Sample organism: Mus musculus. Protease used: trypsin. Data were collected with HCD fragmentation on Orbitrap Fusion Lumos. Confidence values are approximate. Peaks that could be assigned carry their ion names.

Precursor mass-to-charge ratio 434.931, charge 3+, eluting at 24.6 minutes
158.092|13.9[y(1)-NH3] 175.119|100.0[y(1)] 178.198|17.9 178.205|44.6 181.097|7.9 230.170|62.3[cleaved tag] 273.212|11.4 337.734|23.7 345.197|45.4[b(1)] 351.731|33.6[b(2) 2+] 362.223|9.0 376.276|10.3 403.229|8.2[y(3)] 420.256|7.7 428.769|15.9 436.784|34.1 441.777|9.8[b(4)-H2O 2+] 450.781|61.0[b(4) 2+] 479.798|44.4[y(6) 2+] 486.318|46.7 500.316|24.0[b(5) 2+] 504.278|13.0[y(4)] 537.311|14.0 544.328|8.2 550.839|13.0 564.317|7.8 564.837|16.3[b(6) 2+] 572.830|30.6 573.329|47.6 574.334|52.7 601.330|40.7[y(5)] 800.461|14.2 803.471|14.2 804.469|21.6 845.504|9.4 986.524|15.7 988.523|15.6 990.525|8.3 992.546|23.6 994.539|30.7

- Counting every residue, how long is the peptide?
  Residues: 7.

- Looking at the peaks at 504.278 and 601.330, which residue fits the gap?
  The residue mass of proline (P) is 97.053, which matches the gap of 97.052.

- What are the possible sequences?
  [TMT6plex]-DK[TMT6plex]PTVER
Probability: 99%

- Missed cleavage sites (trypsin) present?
  None present.

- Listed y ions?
  y1, y3, y4, y5 and y6.

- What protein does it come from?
  Cytohesin-1 (Cyth1, Q9QX11), residues 207 to 213; it is shared, with other genes numbering 1.